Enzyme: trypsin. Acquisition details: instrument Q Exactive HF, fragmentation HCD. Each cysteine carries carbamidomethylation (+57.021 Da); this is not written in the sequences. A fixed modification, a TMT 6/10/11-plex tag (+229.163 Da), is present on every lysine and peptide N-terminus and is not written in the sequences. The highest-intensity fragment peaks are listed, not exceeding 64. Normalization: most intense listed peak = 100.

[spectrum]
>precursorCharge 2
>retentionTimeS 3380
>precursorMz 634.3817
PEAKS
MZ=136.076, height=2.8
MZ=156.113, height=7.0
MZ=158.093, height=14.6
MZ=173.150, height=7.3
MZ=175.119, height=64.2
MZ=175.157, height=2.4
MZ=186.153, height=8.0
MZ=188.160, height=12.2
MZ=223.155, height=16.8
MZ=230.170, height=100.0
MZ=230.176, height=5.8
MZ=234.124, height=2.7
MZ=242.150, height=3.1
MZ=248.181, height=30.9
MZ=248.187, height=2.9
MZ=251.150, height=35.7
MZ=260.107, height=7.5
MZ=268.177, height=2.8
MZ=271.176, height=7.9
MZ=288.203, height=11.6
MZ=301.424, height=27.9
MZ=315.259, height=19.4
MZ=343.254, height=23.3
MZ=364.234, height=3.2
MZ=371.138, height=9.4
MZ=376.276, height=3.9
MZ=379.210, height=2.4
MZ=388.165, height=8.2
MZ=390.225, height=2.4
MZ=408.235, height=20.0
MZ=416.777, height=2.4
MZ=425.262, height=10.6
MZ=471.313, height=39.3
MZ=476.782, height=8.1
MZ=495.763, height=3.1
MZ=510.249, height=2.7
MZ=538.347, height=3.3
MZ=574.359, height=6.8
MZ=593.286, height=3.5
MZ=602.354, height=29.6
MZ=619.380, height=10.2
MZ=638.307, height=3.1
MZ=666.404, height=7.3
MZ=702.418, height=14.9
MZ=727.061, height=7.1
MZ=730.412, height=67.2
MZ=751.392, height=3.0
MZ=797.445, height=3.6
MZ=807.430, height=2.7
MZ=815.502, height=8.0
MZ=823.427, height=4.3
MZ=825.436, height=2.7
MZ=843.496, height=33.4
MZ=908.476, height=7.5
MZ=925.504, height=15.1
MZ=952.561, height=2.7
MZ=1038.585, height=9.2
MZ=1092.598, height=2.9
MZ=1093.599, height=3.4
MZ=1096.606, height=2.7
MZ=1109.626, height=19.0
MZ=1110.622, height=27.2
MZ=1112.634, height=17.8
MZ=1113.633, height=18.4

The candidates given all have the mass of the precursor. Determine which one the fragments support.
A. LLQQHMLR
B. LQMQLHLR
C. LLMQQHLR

Which one? B, LQMQLHLR. b and y ions that find a matching peak: 5 for A, 12 for B and 6 for C.

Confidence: very strong
Ions assigned:
mz,ion
175.119,y(1) +R
288.203,y(2) +L
425.262,y(3) +H
538.347,y(4) +L
666.404,y(5) +Q
797.445,y(6) +M
925.504,y(7) +Q
343.254,b(1) +L
471.313,b(2) +Q
602.354,b(3) +M
730.412,b(4) +Q
843.496,b(5) +L
158.093,y(1)-NH3
271.176,y(2)-NH3
408.235,y(3)-NH3
908.476,y(7)-NH3
315.259,a(1)
574.359,a(3)
702.418,a(4)
815.502,a(5)
223.155,int(LH-CO)
242.150,int(QL)
251.150,int(LH)
260.107,int(QM)
364.234,int(LHL)
379.210,int(QLH)
388.165,int(QMQ)
510.249,int(MQLH)
230.170,intact tag